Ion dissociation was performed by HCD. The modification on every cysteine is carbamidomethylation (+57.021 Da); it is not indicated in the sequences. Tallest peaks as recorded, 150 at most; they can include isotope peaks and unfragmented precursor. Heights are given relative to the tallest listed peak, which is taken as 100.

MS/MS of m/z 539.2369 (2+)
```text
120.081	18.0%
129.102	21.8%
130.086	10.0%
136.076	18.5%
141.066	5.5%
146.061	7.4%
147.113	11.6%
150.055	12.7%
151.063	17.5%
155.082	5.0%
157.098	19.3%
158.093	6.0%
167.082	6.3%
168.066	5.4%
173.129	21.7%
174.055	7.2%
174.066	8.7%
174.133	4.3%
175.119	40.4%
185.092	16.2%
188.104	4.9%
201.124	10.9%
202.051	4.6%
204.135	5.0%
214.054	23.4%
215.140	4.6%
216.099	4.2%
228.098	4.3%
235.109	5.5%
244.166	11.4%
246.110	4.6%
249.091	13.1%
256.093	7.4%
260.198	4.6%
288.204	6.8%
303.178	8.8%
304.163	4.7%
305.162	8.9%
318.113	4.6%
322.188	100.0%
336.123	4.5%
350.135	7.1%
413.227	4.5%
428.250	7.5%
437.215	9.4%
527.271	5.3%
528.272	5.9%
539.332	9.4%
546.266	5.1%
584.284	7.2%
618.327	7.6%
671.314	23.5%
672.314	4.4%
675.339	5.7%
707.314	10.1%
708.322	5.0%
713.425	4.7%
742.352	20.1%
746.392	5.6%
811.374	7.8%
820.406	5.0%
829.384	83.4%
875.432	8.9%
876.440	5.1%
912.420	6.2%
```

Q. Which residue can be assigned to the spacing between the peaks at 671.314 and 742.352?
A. The distance between the peaks is 71.038, which fits the residue mass of alanine (A), 71.037.

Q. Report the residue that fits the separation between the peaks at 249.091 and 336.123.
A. The residue mass of serine (S) is 87.032, which matches the gap of 87.032.

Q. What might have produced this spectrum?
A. {"TM[Oxidation]SASFDFR": "99%"}

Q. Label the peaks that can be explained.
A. y2 (322.188); y7 (829.384); y1 (175.119); y5 (671.314); y6 (742.352); immonium F (120.081); b2-CH4SO (185.092); b2 (249.091); y3 (437.215); y2-NH3 (305.162); y7-H2O (811.374); y4 (584.284); int(SFD) (350.135); y8-CH4SO (912.420); y1-NH3 (158.093); int(SF) (235.109); b3-H2O (318.113); int(SAS) (246.110); b3 (336.123); y5 iso1 (672.314); int(SAS-H2O) (228.098)